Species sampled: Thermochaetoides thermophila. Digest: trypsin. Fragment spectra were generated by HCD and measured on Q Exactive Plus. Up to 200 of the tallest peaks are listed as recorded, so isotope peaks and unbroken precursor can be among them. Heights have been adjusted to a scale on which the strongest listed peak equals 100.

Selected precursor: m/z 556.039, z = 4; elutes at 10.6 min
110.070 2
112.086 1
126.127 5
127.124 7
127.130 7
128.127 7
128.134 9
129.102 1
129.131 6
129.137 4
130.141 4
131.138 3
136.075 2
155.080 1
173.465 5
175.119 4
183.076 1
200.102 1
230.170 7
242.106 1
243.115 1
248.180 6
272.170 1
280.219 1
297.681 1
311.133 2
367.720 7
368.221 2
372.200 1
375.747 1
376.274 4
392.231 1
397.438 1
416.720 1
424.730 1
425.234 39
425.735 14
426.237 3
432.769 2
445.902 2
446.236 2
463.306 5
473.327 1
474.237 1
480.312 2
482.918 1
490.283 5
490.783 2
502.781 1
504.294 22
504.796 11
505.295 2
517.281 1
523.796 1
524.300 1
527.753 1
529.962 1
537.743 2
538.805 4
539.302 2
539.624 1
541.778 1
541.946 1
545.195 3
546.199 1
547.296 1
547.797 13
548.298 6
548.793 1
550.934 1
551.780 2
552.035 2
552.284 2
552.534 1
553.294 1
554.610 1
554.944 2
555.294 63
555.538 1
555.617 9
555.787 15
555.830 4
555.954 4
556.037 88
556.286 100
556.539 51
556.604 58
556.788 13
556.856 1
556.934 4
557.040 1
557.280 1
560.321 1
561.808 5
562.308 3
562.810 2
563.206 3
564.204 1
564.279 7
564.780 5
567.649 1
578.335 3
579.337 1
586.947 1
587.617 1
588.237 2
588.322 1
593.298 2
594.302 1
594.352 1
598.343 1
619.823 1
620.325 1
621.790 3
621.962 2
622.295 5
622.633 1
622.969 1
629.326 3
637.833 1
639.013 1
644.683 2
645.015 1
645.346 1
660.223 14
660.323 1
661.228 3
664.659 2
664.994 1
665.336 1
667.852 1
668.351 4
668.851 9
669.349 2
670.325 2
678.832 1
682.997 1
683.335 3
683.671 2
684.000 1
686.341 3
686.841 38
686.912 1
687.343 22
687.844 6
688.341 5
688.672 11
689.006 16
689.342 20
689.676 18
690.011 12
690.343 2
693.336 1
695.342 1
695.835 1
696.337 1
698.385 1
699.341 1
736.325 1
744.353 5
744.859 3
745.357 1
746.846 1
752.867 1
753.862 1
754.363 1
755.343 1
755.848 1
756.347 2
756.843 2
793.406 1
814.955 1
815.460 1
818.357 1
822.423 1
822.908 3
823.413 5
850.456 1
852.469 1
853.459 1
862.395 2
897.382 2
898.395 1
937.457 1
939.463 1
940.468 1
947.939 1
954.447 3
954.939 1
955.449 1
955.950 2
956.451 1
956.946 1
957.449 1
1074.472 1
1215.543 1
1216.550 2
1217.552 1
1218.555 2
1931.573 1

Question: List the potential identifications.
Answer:
1) [TMT6plex]-K[TMT6plex]YNDDYDDRDSK[TMT6plex] | 99%

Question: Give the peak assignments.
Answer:
112.086 Imm-R-17
126.127 reporter
127.124 reporter
127.130 reporter
128.127 reporter
128.134 reporter
129.131 reporter
129.137 reporter
130.141 reporter
131.138 reporter
136.075 Imm-Y
230.170 tag ion
367.720 y4^2+
368.221 y4^2+ M+1
375.747 b2^2+
376.274 y1
416.720 y5-17^2+
425.234 y5^2+
425.735 y5^2+ M+1
426.237 y5^2+ M+2
432.769 b3^2+
463.306 y2
474.237 y6-17^2+
490.283 b4^2+
490.783 b4^2+ M+1
547.797 b5^2+
548.298 b5^2+ M+1
551.780 parent-17^4+
552.035 parent-17^4+ M+1
552.284 parent-17^4+ M+2
552.534 parent-17^4+ M+3
556.037 parent^4+
556.286 parent^4+ M+1
556.539 parent^4+ M+2
556.788 parent^4+ M+3
560.321 y3-18
564.279 y7^2+
564.780 y7^2+ M+1
578.335 y3
579.337 y3 M+1
586.947 b10^3+
620.325 b6-18^2+
621.790 y8^2+
629.326 b6^2+
686.841 b7^2+
687.343 b7^2+ M+1
687.844 b7^2+ M+2
688.341 b7^2+ M+3
736.325 y10^2+
744.353 b8^2+
744.859 b8^2+ M+1
745.357 b8^2+ M+2